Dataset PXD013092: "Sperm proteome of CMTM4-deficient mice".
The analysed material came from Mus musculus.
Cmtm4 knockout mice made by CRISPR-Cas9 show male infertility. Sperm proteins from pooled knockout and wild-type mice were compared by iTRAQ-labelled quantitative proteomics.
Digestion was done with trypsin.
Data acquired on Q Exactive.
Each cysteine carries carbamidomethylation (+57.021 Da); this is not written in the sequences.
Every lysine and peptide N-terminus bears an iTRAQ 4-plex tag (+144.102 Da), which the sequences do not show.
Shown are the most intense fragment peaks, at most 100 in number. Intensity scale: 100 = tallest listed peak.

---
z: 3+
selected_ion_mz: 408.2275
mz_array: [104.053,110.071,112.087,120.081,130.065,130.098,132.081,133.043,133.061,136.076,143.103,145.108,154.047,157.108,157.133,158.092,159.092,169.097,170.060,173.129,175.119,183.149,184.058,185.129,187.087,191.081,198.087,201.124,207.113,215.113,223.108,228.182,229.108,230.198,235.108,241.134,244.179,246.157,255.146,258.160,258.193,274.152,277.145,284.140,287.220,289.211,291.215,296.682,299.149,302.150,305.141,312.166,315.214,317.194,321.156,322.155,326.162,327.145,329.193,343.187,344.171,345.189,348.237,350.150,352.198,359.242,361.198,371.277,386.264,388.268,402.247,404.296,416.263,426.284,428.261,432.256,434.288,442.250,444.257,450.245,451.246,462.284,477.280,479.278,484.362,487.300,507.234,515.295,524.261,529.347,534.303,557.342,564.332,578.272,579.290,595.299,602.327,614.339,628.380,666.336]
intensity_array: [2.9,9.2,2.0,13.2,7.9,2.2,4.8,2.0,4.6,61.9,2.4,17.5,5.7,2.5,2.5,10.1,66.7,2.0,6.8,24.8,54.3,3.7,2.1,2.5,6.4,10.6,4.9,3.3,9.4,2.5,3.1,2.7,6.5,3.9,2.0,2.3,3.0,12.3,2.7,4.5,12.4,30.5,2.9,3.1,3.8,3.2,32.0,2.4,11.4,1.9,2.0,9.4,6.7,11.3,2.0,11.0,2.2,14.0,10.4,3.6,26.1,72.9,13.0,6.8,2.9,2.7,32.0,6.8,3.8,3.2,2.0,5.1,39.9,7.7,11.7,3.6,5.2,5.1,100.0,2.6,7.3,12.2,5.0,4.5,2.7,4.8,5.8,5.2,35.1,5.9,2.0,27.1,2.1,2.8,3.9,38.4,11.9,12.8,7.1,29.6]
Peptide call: EAVLAAYWR
Estimated probability: 99%
Chemical formula: C55[13C]3H87N14[15N]O14; Explained intensity: 63%; Bond coverage: 8 of 8; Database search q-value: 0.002; Source protein: Fatty acid synthase (Fasn, P19096); Taxon: Mus musculus; Neutral mass: 1221.661 Da; Residues whose order the peaks leave open: none
What each peak is: 175.119 = y(1)+, 361.198 = y(2)+, 524.261 = y(3)+, 595.299 = y(4)+, 666.336 = y(5)+, 274.152 = b(1)+, 345.189 = b(2)+, 444.257 = b(3)+, 557.342 = b(4)+, 628.380 = b(5)+, 157.108 = y(1)-H2O+, 158.092 = y(1)-NH3+, 343.187 = y(2)-H2O+, 344.171 = y(2)-NH3+, 507.234 = y(3)-NH3+, 578.272 = y(4)-NH3+, 246.157 = a(1)+, 317.194 = a(2)+, 416.263 = a(3)+, 529.347 = a(4)+, 157.133 = internal LA-CO, 185.129 = internal LA, 207.113 = internal AY-CO, 235.108 = internal AY, 322.155 = internal YW-CO, 350.150 = internal YW, 112.087 = immonium R-NH3, 136.076 = immonium Y, 159.092 = immonium W, 145.108 = intact tag